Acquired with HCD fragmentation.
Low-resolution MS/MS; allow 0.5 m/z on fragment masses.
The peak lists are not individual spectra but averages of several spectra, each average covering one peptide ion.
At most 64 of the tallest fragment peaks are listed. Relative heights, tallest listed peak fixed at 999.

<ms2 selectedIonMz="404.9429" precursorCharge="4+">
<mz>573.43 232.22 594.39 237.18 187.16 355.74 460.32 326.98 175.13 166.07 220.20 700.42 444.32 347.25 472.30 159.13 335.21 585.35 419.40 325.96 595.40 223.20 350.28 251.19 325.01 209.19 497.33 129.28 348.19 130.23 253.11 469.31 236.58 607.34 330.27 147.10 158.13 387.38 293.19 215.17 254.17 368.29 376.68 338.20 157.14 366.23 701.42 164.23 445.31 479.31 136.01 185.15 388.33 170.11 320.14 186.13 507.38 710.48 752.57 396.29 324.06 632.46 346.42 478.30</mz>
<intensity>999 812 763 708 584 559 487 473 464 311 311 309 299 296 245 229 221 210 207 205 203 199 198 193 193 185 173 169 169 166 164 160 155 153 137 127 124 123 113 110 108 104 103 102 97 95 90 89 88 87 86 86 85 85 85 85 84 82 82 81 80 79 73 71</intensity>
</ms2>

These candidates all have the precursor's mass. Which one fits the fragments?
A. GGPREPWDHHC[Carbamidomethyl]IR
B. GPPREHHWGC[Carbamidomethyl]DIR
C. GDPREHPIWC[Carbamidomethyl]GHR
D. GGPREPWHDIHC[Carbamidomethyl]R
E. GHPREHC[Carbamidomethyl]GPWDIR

Answer: D
b and y ions matched to peaks: 9 for A, 4 for B, 3 for C, 15 for D and 5 for E.

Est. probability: 0.99
Assignments:
157.14: y1-18
158.13: y1-17
159.13: Imm-W
175.13: y1
335.21: y2
350.28: b4-18
368.29: b4
419.40: y6(2+)
469.31: a5 or y10(3+)
472.30: y3
479.31: b5-18
497.33: b5
573.43: b10(2+)
585.35: y4
594.39: b6
595.40: b6 13C
700.42: y5
701.42: y5 13C